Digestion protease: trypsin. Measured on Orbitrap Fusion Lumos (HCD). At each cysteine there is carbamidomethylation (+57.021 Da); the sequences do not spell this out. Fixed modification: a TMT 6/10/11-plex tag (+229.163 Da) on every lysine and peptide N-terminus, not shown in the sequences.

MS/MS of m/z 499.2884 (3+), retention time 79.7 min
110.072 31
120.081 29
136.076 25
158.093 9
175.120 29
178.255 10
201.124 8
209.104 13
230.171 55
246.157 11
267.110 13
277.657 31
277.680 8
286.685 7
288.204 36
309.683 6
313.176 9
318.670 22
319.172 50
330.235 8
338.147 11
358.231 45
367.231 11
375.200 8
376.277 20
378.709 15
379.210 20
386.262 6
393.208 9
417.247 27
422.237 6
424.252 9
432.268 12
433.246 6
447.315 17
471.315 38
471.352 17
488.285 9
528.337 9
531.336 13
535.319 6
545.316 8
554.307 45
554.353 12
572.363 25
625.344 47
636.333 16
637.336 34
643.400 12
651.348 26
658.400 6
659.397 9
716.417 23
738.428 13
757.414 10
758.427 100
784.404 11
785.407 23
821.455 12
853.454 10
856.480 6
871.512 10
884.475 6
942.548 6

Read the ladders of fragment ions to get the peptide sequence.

The 3+ precursor ion, m/z 499.2884, has neutral mass 1494.843 Da.

y ladder, read from the C-terminal end, beginning with water plus a proton (19.018):
y1 175.120: +156.102 = R
y2 288.204: +113.084 = L/I
y3 417.247: +129.043 = E
y4 554.307: +137.060 = H
y5 625.344: +71.037 = A
y6 738.428: +113.084 = L/I
y7 853.454: +115.026 = D
How far from the last y ion to MH+? 642.40 = a gap, not read here

We read the b series from the N-terminus, starting from a proton (1.007):
b1 358.231: +357.224 = Q with the terminal +229.16
b2 471.315: +113.084 = L/I
b3 572.363: +101.048 = T
b4 643.400: +71.037 = A
b5 758.427: +115.027 = D
b6 871.512: +113.085 = L/I
b7 942.548: +71.036 = A

Assigned peptide QLTADIAHELR, theoretical mass 1494.836 Da. The ladders do not distinguish L from I.

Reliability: 99%
Identified fragments: 110.072: Imm-H; 158.093: y1-NH3; 175.120: y1; 209.104: internal AH; 230.171: whole tag; 267.110: internal HE; 277.657: y4++; 288.204: y2; 313.176: y5++; 330.235: a1; 338.147: internal AHE; 358.231: b1; 417.247: y3; 471.315: b2; 554.307: y4; 554.353: b3-H2O; 572.363: b3; 625.344: y5; 643.400: b4; 738.428: y6; 758.427: b5; 853.454: y7; 871.512: b6; 942.548: b7